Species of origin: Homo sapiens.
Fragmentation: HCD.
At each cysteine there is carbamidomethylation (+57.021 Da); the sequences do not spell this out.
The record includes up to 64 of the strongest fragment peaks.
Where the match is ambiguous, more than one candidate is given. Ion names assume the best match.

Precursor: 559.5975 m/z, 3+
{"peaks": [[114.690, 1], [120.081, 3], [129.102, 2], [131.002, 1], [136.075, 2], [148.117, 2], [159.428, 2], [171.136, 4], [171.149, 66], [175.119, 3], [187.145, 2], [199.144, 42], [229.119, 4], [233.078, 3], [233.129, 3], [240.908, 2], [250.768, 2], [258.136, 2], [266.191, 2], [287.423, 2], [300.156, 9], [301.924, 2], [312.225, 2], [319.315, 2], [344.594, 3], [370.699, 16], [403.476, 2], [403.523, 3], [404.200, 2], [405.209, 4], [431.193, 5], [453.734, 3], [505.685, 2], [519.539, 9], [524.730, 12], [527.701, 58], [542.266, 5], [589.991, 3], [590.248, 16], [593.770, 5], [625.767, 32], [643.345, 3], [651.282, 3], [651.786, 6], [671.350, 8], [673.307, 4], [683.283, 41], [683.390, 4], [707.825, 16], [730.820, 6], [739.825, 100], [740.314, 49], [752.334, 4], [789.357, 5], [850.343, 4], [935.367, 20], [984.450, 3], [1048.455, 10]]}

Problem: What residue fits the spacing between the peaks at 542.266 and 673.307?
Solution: The gap is 131.041, which matches methionine (M), residue mass 131.040.

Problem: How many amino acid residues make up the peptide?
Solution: The peptide is 14 residues long.

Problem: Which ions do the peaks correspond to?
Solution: y1 at 175.119, y3 at 405.209, y4 at 542.266, y5 at 673.307, y7 at 935.367, y8 at 1048.455, y8^2 at 524.730, y9^2 at 590.248, y10^2 at 625.767, y11^2 at 683.283, y12^2 at 739.825, y13^2 at 789.357, b2 at 199.144, b3 at 312.225, y8-64 at 984.450, y10-64^2 at 593.770, y11-64^2 at 651.282, y12-64^2 at 707.825, y12-18^2 at 730.820, a2 at 171.149, internal-ID at 229.119, internal-IDA at 300.156, internal-IDAM at 431.193

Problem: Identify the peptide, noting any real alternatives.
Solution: {"VVIDAMLDM[Oxidation]MHTER": "probable"}

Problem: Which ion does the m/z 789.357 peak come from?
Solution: The peak at m/z 789.357 is assigned to y13^2, which represents the last 13 residues (VIDAMLDMMHTER), charge 2+.

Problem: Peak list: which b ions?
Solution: b2 and b3.

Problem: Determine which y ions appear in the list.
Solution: y1, y3, y4, y5, y7, y8, y9, y10, y11, y12 and y13.

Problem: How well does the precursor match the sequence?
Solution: Theoretical m/z 559.5983; mass error -1.5 ppm.